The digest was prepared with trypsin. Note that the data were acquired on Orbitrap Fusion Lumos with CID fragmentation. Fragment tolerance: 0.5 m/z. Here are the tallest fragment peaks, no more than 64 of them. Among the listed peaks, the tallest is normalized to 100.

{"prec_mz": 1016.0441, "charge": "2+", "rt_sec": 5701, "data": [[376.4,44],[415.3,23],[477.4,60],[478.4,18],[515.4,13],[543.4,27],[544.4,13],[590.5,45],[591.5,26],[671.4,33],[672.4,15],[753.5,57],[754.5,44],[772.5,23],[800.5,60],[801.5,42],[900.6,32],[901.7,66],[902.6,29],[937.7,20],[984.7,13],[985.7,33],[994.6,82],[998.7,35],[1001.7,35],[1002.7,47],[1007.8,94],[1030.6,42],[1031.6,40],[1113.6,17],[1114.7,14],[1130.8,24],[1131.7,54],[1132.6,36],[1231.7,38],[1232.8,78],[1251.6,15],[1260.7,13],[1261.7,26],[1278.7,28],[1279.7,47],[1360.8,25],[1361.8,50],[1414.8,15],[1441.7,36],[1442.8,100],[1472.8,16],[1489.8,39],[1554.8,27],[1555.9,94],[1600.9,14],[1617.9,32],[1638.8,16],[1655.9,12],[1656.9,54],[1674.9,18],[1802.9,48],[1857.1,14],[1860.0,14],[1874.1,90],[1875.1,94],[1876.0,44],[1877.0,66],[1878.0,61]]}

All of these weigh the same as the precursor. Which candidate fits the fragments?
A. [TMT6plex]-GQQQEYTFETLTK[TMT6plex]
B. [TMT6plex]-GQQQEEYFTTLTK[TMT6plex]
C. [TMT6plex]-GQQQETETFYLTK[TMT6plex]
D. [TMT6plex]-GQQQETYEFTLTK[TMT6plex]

[TMT6plex]-GQQQETETFYLTK[TMT6plex], option C.

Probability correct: 0.99
Annotation:
901.7: b6
477.4: y2
800.5: b5
753.5: y4
1131.7: b8
590.5: y3
376.4: y1
1030.6: b7
1231.7: y8
1441.7: b10
1132.6: b8 M+1
1001.7: y6
671.4: b4
900.6: y5
902.6: b6 M+1
1278.7: b9
1554.8: b11
543.4: b3
1261.7: b9-NH3
1360.8: y9
1130.8: y7
772.5: a5
415.3: b2
478.4: y2 M+1
1113.6: b8-H2O
1638.8: b12-NH3
672.4: b4 M+1
1114.7: b8-H2O M+1
1260.7: b9-H2O
984.7: y6-NH3
544.4: b3 M+1
515.4: a3
1655.9: b12